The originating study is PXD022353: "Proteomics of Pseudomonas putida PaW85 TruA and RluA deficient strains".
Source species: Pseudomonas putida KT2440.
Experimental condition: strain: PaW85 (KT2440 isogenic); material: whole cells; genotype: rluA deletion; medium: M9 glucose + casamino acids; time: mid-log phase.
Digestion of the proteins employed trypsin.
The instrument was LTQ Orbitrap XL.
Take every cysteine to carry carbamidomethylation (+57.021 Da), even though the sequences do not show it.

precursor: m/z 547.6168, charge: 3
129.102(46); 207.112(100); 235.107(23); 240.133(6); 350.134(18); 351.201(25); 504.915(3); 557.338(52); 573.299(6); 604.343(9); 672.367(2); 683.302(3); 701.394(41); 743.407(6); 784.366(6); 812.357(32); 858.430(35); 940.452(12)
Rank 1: SREFYEKPTAERK (very likely, 90%)
Formula: C72H113N21O23
Calculated mass: 1639.8318 Da
Precursor error: -2.0 ppm
Explained intensity: 40%
From protein: Small ribosomal subunit protein bS21 (rpsU, P0A165)
Organism: Pseudomonas putida
Residues the ladder does not order: S1-E6, T9-K13
Matched peaks: 129.102 (y(1)-H2O), 351.201 (y(6)^2+), 604.343 (y(5)), 701.394 (y(6)), 784.366 (a(6)), 812.357 (b(6)), 940.452 (b(7))
Probable second peptide in the scan: SFDADPANKK (2+), giving 235.107 (b(2)), 350.134 (b(3)), 557.338 (y(5)), 672.367 (y(6)), 743.407 (y(7)), 858.430 (y(8))